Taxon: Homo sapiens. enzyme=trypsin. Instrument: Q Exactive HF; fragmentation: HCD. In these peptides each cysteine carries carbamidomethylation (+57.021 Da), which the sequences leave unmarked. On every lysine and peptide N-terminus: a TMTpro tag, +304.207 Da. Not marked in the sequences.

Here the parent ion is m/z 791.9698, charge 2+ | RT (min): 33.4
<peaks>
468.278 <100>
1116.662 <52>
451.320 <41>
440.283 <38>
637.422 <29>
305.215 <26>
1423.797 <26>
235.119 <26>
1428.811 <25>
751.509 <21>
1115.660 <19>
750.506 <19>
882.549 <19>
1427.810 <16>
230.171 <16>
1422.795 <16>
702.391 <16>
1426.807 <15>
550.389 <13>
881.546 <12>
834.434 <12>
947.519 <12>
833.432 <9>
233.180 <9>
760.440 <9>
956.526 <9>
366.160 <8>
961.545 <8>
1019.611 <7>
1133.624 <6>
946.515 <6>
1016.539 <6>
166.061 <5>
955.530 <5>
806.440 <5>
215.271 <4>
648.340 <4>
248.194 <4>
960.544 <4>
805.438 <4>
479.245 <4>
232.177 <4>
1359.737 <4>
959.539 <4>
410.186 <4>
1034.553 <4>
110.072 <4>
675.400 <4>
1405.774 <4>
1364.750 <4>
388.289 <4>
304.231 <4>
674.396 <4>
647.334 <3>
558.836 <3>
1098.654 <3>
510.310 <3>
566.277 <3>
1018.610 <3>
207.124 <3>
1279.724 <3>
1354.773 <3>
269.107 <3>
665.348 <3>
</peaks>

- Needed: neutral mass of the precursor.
  That works out to 1581.925 Da: (m/z − 1.00728) × 2.

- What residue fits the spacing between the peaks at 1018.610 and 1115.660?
  With a residue mass of 97.053, proline (P) matches the gap of 97.050.

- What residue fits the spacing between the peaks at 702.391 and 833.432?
  A residue mass of 131.040, that of methionine (M), matches the observed gap of 131.041.

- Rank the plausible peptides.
  YPHMLSVK, confident

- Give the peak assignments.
  y1 451.320; y2 550.389; y3 637.422; y4 750.506; y5 881.546; y6 1018.610; y7 1115.660; b1 468.278; b3 702.391; b4 833.432; b5 946.515; a1 440.283; a3 674.396; a4 805.438; int PH-CO 207.124; int PH 235.119; int HM 269.107; int PHM 366.160; int PHML 479.245; int PHMLS 566.277; int PHMLSV 665.348; Imm-H 110.072; whole tag 305.215

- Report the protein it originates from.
  U6 snRNA-associated Sm-like protein LSm2 (LSM2, Q9Y333), residues 51 to 58.

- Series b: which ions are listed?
  b1, b3, b4 and b5.

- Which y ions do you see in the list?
  y1, y2, y3, y4, y5, y6 and y7.